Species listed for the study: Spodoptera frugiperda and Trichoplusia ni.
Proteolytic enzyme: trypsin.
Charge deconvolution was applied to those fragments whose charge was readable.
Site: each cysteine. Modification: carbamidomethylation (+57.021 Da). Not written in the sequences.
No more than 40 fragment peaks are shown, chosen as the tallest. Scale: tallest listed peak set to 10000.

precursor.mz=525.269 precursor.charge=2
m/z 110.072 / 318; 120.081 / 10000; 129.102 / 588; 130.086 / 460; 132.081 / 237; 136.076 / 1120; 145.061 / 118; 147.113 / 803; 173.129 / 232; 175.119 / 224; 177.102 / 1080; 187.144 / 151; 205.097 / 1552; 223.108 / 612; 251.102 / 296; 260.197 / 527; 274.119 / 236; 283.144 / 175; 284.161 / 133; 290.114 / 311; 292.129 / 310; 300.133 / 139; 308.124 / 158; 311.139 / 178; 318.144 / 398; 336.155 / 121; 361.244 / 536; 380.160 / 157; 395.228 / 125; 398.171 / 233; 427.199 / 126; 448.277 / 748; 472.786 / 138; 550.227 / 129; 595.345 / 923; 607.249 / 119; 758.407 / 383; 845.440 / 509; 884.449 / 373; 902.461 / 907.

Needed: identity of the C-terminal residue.
K (lysine).

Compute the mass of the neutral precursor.
1048.523 Da = 2 × (m/z − 1.00728).

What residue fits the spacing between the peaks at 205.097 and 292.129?
The step is 87.032; serine (S) has residue mass 87.032 and matches it.

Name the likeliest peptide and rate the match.
#1 FGSYFSTLK [99%]

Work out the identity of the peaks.
  120.081 immonium F
  205.097 b2
  136.076 immonium Y
  177.102 a2
  595.345 y5
  902.461 y8
  147.113 y1
  448.277 y4
  223.108 internal SY-CO
  129.102 y1-H2O
  361.244 y3
  260.197 y2
  845.440 y7
  130.086 y1-NH3
  318.144 internal FST-H2O
  758.407 y6
  884.449 y8-H2O
  290.114 internal GSY-H2O
  292.129 b3
  251.102 internal SY
  274.119 b3-H2O
  398.171 internal SYF
  311.139 internal YF
  283.144 internal YF-CO
  308.124 internal GSY
  380.160 internal SYF-H2O
  336.155 internal FST
  145.061 internal GS

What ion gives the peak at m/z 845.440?
The identity of the m/z 845.440 peak is y7: the last 7 residues (SYFSTLK), charge 1+.

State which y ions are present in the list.
y1, y2, y3, y4, y5, y6, y7 and y8.

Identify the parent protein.
SFRICE_028389 (SFRICE_028389, A0A2H1WEX8, Spodoptera frugiperda), residues 136 to 144 (shared; other genes: 2).